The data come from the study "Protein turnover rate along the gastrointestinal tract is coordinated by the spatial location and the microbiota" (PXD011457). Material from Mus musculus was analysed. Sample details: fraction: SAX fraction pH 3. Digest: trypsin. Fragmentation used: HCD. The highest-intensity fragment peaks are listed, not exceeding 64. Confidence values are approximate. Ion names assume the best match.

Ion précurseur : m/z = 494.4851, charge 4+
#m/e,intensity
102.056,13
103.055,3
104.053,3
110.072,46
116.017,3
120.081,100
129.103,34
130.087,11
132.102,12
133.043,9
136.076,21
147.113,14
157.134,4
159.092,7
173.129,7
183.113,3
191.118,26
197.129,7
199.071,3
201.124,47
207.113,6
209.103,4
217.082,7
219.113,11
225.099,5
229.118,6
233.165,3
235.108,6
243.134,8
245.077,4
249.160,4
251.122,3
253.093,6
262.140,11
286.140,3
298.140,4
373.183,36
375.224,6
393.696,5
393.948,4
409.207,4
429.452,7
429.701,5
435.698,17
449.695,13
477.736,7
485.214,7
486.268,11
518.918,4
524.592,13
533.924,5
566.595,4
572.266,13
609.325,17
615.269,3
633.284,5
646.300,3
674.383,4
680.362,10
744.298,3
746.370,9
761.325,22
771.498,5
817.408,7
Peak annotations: y1 132.10; b3 373.18; b4 486.27; b5 646.30; b6 761.33; b7^2+ 449.70; b8^2+ 485.21; b13^3+ 533.92; b14^3+ 572.27; y2-H2O 243.13; b6-NH3 744.30; immonium E 102.06; immonium H 110.07; immonium C(cam) 133.04
Peptide call: RTDLC[Carbamidomethyl]DHALHRSHDEL - 0.99
Theoretical neutral mass: 1973.9126 Da; Explained intensity: 28%; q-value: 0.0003; Source protein: Protein canopy homolog 2 (Cnpy2, Q9QXT0); Location: 167-182; Organism: Mus musculus; Observed mass: 1973.911 Da; Residues the ladder does not order: R1-D3, L9-H13